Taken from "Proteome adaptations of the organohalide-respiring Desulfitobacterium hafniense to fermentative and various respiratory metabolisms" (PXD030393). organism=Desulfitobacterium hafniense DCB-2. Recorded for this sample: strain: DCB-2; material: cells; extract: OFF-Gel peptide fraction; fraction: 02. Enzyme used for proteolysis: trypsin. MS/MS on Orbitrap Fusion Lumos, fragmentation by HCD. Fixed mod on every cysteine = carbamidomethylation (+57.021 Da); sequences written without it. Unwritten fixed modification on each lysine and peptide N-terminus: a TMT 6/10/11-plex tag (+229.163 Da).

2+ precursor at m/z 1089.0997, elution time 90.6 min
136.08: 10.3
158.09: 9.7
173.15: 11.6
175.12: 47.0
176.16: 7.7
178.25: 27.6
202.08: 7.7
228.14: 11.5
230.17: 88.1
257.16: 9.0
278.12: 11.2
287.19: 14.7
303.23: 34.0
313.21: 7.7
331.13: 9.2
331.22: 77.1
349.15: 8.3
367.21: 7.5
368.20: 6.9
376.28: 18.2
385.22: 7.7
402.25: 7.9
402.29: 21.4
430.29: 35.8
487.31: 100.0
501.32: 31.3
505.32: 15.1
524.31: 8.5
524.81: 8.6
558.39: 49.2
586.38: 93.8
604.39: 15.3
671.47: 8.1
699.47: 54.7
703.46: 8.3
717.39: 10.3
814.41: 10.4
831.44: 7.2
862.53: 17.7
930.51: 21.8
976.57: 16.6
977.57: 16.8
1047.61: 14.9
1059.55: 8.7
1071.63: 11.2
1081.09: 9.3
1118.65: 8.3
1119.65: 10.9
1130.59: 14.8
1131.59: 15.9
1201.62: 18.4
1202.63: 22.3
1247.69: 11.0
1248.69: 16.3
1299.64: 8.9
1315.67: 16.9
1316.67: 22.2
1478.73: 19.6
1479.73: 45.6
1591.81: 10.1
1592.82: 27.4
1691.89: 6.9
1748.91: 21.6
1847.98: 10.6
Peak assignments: b(3) = 487.31 | b(4) = 586.38 | intact tag = 230.17 | b(1) = 331.22 | b(5) = 699.47 | a(4) = 558.39 | y(1) = 175.12 | b(2) = 430.29 | a(1) = 303.23 | y(4) = 501.32 | y(11) M+1 = 1202.63 | y(12) M+1 = 1316.67 | y(8) = 930.51 | a(2) = 402.29 | y(13) = 1478.73 | y(11) = 1201.62 | b(6) = 862.53 | y(12) = 1315.67 | b(7) M+1 = 977.57 | b(7) = 976.57 | b(10) M+1 = 1248.69 | y(10) M+1 = 1131.59 | b(8) = 1047.61 | y(10) = 1130.59 | int(VQ) = 228.14 | int(YN) = 278.12 | b(10) = 1247.69 | b(9) M+1 = 1119.65 | y(7)-NH3 = 814.41 | imm. Y = 136.08 | y(6) = 717.39 | y(14) = 1591.81 | y(1)-NH3 = 158.09 | int(NSE) = 331.13 | y(2)-NH3 = 257.16 | y(9) = 1059.55 | int(YNA) = 349.15 | b(9) = 1118.65 | a(5) = 671.47 | y(3) = 402.25 | y(3)-NH3 = 385.22 | int(NS) = 202.08 | y(7) = 831.44
Call: TVGVIYNAAEVNSEVQVR
Probability correct: 0.99
Alternative assignments: none found
Modified residues: only the fixed ones; Elemental formula: C92[13C]4H158N25[15N]O31; Precursor mass error: +7.2 ppm; Matched intensity: 78%; Bonds covered: 15 of 17; Protein: ABC transporter substrate-binding protein (Dhaf_2828, B8FXD3); Taxon: Desulfitobacterium hafniense; Observed mass: 2176.185 Da; Order not shown by the fragments: S13-E14, Q16-V17